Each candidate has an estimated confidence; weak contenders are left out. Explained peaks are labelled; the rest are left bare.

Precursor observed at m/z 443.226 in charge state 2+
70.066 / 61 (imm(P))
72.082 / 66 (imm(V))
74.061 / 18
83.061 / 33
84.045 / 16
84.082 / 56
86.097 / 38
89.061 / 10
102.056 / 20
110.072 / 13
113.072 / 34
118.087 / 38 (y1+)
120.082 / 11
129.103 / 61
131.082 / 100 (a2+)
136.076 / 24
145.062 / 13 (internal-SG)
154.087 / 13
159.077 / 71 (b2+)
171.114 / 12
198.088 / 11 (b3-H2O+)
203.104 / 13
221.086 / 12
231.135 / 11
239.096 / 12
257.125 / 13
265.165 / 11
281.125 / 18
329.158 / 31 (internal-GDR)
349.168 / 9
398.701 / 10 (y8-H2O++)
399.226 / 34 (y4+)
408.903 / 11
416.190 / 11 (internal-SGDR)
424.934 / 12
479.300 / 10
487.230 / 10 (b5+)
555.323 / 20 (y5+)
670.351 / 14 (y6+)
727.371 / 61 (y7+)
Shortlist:
1. ASGDRPPSV | almost certain
PTMs: none
Formula: C36H60N12O14
Monoisotopic mass: 884.4352 Da
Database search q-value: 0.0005
From protein: Nuclear receptor corepressor 2 (NCOR2, Q9Y618)
Position in protein: 2419-2427

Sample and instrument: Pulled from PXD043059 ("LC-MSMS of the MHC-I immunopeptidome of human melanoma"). Organism(s): Homo sapiens. The sample: extract: MHC class I immunoprecipitated peptides. Keep in mind that nobody digested this sample with a protease before measuring it. Instrument of acquisition: orbitrap.